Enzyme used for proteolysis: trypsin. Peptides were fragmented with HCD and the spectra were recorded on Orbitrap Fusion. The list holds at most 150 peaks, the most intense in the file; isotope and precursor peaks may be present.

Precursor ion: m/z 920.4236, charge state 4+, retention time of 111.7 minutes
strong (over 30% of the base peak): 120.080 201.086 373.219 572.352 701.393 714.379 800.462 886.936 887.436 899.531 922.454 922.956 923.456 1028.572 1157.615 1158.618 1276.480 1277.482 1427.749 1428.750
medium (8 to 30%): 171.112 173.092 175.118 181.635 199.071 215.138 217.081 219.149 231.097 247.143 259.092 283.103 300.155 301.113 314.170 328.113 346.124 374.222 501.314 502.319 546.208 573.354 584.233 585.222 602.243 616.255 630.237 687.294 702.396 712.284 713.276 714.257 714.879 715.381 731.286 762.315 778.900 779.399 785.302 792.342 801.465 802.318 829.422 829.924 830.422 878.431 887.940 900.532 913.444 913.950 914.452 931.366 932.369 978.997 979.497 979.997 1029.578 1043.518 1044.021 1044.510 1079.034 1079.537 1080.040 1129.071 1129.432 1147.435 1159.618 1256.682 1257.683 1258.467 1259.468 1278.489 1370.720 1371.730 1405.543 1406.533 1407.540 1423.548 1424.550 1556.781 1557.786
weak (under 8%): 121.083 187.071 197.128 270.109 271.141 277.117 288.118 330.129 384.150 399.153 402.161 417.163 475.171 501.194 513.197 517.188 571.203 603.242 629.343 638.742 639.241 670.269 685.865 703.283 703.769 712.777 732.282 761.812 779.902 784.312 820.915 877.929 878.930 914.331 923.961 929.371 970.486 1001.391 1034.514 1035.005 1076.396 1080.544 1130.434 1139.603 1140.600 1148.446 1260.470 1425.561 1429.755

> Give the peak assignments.
175.118 y1 +R
373.219 y3 +PT
501.314 y4 +K
572.352 y5 +A
701.393 y6 +E
800.462 y7 +V
899.531 y8 +V
1028.572 y9 +E
1157.615 y10 +E
1256.682 y11 +V
1370.720 y12 +N
685.865 y12++
1427.749 y13 +G
714.379 y13++
1556.781 y14 +E
778.900 y14++
829.422 y15++ +T
886.936 y16++ +D
922.454 y17++ +A
978.997 y18++ +I
1043.518 y19++ +E
1079.034 y20++ +A
201.086 b2 +AE
330.129 b3 +E
501.194 b5 +GN
602.243 b6 +T
731.286 b7 +E
802.318 b8 +A
931.366 b9 +E
1147.435 b11 +SE
1276.480 b12 +E
1423.548 b13 +F
1139.603 y10-H2O
820.915 y15-NH3++
877.929 y16-H2O++
878.431 y16-NH3++
913.444 y17-H2O++
970.486 y18-NH3++
1034.514 y19-H2O++
584.233 b6-H2O
713.276 b7-H2O
714.257 b7-NH3
784.312 b8-H2O
914.331 b9-NH3
1129.432 b11-H2O
1258.467 b12-H2O
1405.543 b13-H2O
1406.533 b13-NH3
173.092 a2
171.112 int(VA)
187.071 int(EG)
199.071 int(ES-H2O)
217.081 int(ES)
219.149 int(FV-CO)
231.097 int(TE)
247.143 int(FV)
259.092 int(EE)
270.109 int(AES-H2O)
271.141 int(GNV)
277.117 int(EF)
283.103 int(EGN-H2O)
288.118 int(AES)
300.155 int(VAE)
301.113 int(EGN)
314.170 int(AEI)
328.113 int(ESE-H2O)
346.124 int(ESE)
402.161 int(EGNT)
417.163 int(EAES)
120.080 F immonium
121.083 F immonium M+1
374.222 y3 M+1
502.319 y4 M+1
573.354 y5 M+1
603.242 b6 M+1
702.396 y6 M+1
714.879 y13++ M+1
715.381 y13++ M+2
779.399 y14++ M+1
779.902 y14++ M+2
801.465 y7 M+1
829.924 y15++ M+1
830.422 y15++ M+2
878.930 y16-NH3++ M+1
887.436 y16++ M+1
887.940 y16++ M+2
900.532 y8 M+1
913.950 y17-H2O++ M+1
914.452 y17-H2O++ M+2
922.956 y17++ M+1
923.456 y17++ M+2
923.961 y17++ M+3
932.369 b9 M+1
979.497 y18++ M+1
979.997 y18++ M+2
1029.578 y9 M+1
1044.021 y19++ M+1
1079.537 y20++ M+1
1080.040 y20++ M+2
1080.544 y20++ M+3
1130.434 b11-H2O M+1
1140.600 y10-H2O M+1
1148.446 b11 M+1
1158.618 y10 M+1
1159.618 y10 M+2
1257.683 y11 M+1
1277.482 b12 M+1
1278.489 b12 M+2
1371.730 y12 M+1
1407.540 b13-NH3 M+1
1424.550 b13 M+1
1425.561 b13 M+2
1428.750 y13 M+1
1429.755 y13 M+2
1557.786 y14 M+1

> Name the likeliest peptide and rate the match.
AEEGNTEAESEEFVAEIADTEGNVEEVVEAKPTR
P(correct): 99%

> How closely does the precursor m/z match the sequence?
Error in ppm: -1.4 (calculated m/z 920.4249).

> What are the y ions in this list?
y1, y3, y4, y5, y6, y7, y8, y9, y10, y11, y12, y13, y14, y15, y16, y17, y18, y19 and y20.

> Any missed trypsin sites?
Zero.